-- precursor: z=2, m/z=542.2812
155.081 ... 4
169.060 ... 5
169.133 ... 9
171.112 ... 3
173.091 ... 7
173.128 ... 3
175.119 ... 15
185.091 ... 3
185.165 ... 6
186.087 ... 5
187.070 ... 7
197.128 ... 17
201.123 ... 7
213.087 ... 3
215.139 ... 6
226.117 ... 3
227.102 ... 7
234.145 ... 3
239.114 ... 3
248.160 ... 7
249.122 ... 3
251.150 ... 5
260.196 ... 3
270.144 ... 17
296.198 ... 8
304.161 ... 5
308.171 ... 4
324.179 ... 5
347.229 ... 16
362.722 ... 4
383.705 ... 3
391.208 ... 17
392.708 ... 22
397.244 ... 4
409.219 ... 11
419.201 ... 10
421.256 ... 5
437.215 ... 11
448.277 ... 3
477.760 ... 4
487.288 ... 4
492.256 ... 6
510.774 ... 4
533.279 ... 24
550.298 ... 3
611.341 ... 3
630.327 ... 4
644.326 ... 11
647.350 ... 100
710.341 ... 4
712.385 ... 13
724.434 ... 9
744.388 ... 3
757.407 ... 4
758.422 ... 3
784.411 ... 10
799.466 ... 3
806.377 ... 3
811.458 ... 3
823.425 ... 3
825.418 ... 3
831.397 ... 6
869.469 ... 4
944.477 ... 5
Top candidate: EGLHPEFVR
Probability correct: 99%
Modifications: none
Backbone bonds with an ion: 7 of 8
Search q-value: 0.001
Protein: Phosphomethylpyrimidine synthase (thiC, O67259)
Taxon: Aquifex aeolicus
Measured neutral mass: 1082.548 Da
Stretches of unproven order: F7-V8
Marked peaks:
y1	175.12
y3	421.26
y4	550.30
y5	647.35
y5²⁺	324.18
y6	784.41
y6²⁺	392.71
y8²⁺	477.76
b2	187.07
b4	437.22
y5-NH3	630.33
y6-H2O²⁺	383.71
b2-H2O	169.06
b4-H2O	419.20
a4	409.22
prec-H2O²⁺	533.28
internal GL	171.11
internal PE	227.10
internal LH	251.15
internal GLH	308.17

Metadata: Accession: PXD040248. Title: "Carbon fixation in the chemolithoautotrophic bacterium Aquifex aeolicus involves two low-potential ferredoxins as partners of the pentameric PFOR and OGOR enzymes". The sample material stems from Aquifex aeolicus. Experimental condition: strain: VF5; material: cells; medium: SME mineral medium with thiosulfate under H2/CO2; time: late exponential phase; extract: total protein extract (5% SDS), S-Trap digestion. Enzymatic digestion was performed using trypsin. Instrument: Q Exactive, HCD.